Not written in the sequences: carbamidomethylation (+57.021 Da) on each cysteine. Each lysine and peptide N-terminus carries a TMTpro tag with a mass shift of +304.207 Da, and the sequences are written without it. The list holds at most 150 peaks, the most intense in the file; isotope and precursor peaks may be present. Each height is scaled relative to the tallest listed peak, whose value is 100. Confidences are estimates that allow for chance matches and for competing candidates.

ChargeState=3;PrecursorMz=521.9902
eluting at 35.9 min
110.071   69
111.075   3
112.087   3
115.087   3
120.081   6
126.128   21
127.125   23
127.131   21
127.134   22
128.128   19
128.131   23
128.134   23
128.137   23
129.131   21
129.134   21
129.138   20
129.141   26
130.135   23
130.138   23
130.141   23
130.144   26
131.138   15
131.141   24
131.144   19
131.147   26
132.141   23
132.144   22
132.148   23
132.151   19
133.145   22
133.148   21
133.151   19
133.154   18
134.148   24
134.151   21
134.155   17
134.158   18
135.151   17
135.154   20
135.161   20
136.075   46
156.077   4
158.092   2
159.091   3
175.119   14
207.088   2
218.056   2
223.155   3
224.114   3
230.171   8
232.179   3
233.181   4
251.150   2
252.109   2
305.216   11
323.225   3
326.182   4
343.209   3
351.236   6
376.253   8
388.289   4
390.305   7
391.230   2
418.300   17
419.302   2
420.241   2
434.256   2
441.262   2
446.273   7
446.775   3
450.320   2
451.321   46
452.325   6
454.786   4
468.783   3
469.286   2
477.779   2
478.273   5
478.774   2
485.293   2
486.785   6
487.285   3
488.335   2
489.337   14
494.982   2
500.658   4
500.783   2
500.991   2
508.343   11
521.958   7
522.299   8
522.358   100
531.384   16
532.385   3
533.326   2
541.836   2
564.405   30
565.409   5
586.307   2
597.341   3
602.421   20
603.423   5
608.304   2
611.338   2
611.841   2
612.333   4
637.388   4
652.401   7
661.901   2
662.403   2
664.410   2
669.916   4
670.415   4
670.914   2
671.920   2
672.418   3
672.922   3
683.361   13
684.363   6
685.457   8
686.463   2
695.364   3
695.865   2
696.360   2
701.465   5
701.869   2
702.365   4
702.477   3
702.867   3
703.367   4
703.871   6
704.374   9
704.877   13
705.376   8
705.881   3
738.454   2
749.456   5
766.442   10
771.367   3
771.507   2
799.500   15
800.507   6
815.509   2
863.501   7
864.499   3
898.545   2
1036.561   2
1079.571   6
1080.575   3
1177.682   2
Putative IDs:
* ILAM(ox)NHLK, 0.99
Elemental formula: C58[13C]14H124N14[15N]4O17S
Calculated monoisotopic mass: 1562.9464 Da
Intensity explained: 68%
From protein: HEAT repeat-containing protein 1 (HEATR1, Q9H583)
Location: 496-503
Species: Homo sapiens
Observed mass: 1562.949 Da
Order not shown by the fragments: none
Ion assignments:
110.07	H immonium
111.08	H immonium M+1
126.13	reporter
127.13	reporter
127.13	reporter
127.13	reporter
128.13	reporter
128.13	reporter
128.13	reporter
128.14	reporter
129.13	reporter
129.13	reporter
129.14	reporter
129.14	reporter
130.14	reporter
130.14	reporter
130.14	reporter
130.14	reporter
131.14	reporter
131.14	reporter
131.14	reporter
131.15	reporter
132.14	reporter
132.14	reporter
132.15	reporter
132.15	reporter
133.15	reporter
133.15	reporter
133.15	reporter
133.15	reporter
134.15	reporter
134.15	reporter
134.16	reporter
134.16	reporter
135.15	reporter
135.15	reporter
135.16	reporter
305.22	intact tag
351.24	y3++
390.31	a1
418.30	b1
419.30	b1 M+1
451.32	y1
452.33	y1 M+1
500.66	p-CH4SO+++
500.78	b6++
500.99	p-CH4SO+++ M+1
531.38	b2
532.39	b2 M+1
564.41	y2
565.41	y2 M+1
602.42	b3
603.42	b3 M+1
685.46	b4-CH4SO
686.46	b4-CH4SO M+1
701.47	y3
749.46	b4
799.50	b5-CH4SO
800.51	b5-CH4SO M+1
815.51	y4
863.50	b5
864.50	b5 M+1
898.55	y5-CH4SO

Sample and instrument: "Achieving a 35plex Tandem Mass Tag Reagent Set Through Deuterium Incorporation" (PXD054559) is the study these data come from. The sample derives from Homo sapiens. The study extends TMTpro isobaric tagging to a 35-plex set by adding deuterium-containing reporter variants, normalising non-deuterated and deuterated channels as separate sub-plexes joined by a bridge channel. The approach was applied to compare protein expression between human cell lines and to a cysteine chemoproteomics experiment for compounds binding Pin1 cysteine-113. Digestion protease: trypsin. Fragmentation was done with HCD.